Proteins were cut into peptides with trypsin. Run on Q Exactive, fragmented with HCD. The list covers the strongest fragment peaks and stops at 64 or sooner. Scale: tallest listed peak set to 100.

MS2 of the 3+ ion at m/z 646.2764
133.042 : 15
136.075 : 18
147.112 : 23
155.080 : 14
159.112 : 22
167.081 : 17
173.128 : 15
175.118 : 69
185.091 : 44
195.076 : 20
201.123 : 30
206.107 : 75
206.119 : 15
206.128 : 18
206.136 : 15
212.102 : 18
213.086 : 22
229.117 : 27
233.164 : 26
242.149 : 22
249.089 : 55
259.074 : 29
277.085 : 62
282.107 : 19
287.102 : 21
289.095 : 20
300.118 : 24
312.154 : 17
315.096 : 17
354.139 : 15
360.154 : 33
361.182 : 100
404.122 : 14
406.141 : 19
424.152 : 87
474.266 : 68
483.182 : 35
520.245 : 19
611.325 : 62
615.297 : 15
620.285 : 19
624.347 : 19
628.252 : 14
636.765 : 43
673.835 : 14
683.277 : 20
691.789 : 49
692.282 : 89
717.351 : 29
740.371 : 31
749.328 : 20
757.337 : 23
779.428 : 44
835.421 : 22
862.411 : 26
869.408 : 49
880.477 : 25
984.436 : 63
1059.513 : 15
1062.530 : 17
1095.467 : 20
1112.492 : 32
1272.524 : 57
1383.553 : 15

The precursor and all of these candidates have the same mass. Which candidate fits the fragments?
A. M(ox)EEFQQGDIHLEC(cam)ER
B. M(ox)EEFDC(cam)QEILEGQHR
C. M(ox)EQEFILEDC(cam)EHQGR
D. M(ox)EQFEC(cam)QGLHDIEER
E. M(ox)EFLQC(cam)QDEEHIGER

Answer: E

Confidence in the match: near certain
Fragment annotation:
m/z 361.182: y3
m/z 692.282: y11-NH3++
m/z 424.152: b3
m/z 175.118: y1
m/z 474.266: y4
m/z 984.436: y8
m/z 611.325: y5
m/z 277.085: b2
m/z 1272.524: y10
m/z 249.089: a2
m/z 691.789: y11-H2O++
m/z 869.408: y7
m/z 636.765: y10++
m/z 360.154: b3-CH4SO
m/z 1112.492: y9
m/z 740.371: y6
m/z 259.074: b2-H2O
m/z 757.337: y12++
m/z 242.149: internal LQ
m/z 213.086: b2-CH4SO
m/z 289.095: internal QC(cam)
m/z 1095.467: y9-NH3
m/z 406.141: b3-H2O
m/z 133.042: immonium C(cam)
m/z 1383.553: y11-NH3
m/z 404.122: internal C(cam)QD
m/z 628.252: y10-NH3++